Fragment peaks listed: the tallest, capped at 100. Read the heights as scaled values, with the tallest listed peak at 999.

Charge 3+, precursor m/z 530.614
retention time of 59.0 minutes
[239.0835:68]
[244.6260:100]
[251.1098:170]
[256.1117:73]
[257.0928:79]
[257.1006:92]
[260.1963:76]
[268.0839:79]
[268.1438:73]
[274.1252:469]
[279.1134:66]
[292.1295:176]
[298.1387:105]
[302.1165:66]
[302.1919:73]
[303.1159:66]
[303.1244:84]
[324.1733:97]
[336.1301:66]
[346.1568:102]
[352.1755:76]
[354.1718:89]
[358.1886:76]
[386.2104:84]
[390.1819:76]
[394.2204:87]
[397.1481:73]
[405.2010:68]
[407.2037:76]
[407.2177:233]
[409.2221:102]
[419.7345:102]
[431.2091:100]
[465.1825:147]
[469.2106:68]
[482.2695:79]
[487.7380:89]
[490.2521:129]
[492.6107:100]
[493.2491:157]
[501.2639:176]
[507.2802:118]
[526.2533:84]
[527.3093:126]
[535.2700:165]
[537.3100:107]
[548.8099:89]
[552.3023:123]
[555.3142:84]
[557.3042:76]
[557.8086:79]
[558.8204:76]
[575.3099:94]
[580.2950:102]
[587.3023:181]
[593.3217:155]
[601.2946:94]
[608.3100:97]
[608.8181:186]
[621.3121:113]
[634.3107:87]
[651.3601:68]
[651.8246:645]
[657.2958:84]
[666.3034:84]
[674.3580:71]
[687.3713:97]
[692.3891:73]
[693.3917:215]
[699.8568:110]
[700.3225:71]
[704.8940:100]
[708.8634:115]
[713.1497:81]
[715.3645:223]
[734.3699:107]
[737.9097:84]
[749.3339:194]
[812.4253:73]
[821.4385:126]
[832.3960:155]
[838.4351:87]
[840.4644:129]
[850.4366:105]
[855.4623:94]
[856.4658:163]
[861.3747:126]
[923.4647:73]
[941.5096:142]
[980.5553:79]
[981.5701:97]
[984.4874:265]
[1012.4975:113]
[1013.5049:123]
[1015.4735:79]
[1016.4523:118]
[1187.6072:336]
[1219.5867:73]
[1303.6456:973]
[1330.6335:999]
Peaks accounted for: 260.1963 y2 +IK; 737.9097 y11^2+; 302.1165 b2 +DW; 465.1825 b3 +Y; 749.3339 b5 +QR; 601.2946 b9^2+; 1330.6335 b10 +E; 980.5553 y8-17; 1015.4735 b7-18; 1016.4523 b7-17; 657.2958 b10-17^2+
Peptide call: DWYQRQRPAEIK, 90%
Modifications: none
Calculated mass: 1588.8110 Da
Intensity explained: 15%
Bond coverage: 6 of 11
Order not shown by the fragments: Q4-R5, Q6-A9, I11-K12

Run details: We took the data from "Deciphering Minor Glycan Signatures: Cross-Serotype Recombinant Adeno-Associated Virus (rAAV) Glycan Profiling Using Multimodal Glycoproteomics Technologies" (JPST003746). The sample: organism: adeno-associated virus (recombinant vector); strain: AAV serotype 5; material: purified recombinant AAV vector preparation. Cleavage enzyme: Asp-N. Instrument of acquisition: timsTOF fleX MALDI-2.